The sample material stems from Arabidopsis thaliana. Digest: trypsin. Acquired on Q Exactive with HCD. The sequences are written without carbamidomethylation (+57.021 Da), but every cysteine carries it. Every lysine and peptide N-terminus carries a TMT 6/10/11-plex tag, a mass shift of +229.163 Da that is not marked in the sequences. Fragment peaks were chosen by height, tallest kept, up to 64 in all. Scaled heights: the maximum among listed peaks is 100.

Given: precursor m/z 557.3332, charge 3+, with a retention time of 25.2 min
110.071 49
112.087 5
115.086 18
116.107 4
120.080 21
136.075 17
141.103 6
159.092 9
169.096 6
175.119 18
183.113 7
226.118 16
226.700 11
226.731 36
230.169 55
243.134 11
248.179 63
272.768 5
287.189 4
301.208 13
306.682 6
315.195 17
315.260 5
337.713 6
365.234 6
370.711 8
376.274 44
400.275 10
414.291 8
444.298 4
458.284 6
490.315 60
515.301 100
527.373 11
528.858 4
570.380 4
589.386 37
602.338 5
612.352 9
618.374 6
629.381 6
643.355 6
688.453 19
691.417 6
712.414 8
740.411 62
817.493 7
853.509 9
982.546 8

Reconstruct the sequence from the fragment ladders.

The neutral mass is 1668.978 Da for the 3+ precursor at m/z 557.3332.

The y series is read from the C-terminus and starts from water plus a proton (19.018):
y1 376.274: +357.256 = K(+229.16)
y2 490.315: +114.041 = N
y3 589.386: +99.071 = V
y4 688.453: +99.067 = V
y5 817.493: +129.040 = E
Last y ion to MH+: 852.49 = a gap, left open

b series from the N-terminal end, starting value H+ (1.007):
b1 301.208: +300.201 = A with the terminal +229.16
b2 400.275: +99.067 = V
b3 515.301: +115.026 = D
b4 612.352: +97.051 = P
b5 740.411: +128.059 = Q
b6 853.509: +113.098 = L/I
b7 982.546: +129.037 = E

The peptide AVDPQLEVVNK is the match, with a theoretical mass of 1668.982 Da. The ladders do not distinguish L from I.

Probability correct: 99%
Ions assigned: y1 = 376.274, y2 = 490.315, y3 = 589.386, y4 = 688.453, y5 = 817.493, b1 = 301.208, b2 = 400.275, b3 = 515.301, b4 = 612.352, b5 = 740.411, b6 = 853.509, b7 = 982.546, a5 = 712.414, internal-PQ = 226.118, internal-LE = 243.134, whole tag = 230.169